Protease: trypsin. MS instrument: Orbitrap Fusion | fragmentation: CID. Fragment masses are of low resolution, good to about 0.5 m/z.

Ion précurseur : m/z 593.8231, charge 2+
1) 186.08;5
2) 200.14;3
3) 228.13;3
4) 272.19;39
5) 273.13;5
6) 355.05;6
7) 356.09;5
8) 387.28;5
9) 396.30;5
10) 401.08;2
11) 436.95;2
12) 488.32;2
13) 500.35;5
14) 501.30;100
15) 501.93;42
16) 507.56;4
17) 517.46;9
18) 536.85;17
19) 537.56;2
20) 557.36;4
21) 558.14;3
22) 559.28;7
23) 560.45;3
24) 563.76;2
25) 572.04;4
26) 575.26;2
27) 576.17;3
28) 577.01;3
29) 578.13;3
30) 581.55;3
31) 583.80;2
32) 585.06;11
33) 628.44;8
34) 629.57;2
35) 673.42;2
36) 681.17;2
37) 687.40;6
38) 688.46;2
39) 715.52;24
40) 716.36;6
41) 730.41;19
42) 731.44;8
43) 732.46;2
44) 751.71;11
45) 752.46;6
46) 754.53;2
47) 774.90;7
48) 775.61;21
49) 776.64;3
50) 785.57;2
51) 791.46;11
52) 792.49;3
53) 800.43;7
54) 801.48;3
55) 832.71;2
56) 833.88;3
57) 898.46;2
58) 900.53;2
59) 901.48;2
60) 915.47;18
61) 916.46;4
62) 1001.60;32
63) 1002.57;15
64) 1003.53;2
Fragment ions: 272.19: y2 +PR | 387.28: y3 +D | 500.35: y4 +I | 628.44: y5 +Q | 791.46: y6 +Y | 1001.60: y8 +PL | 501.30: y8^2 | 186.08: b2 +GQ | 396.30: b4 +PL | 559.28: b5 +Y | 687.40: b6 +Q | 800.43: b7 +I | 915.47: b8 +D | 898.46: b8-NH3 | 585.06: parent-H2O^2 | 560.45: b5 13C | 629.57: y5 13C | 688.46: b6 13C | 792.49: y6 13C | 801.48: b7 13C | 916.46: b8 13C | 1002.57: y8 13C
Call: GQPLYQIDPR
Est. probability: 99%
Modified residues: none | Precursor error: +14.7 ppm | Bonds covered: 6 of 9 | Residues the ladder does not order: G1-Q2, P3-L4, P9-R10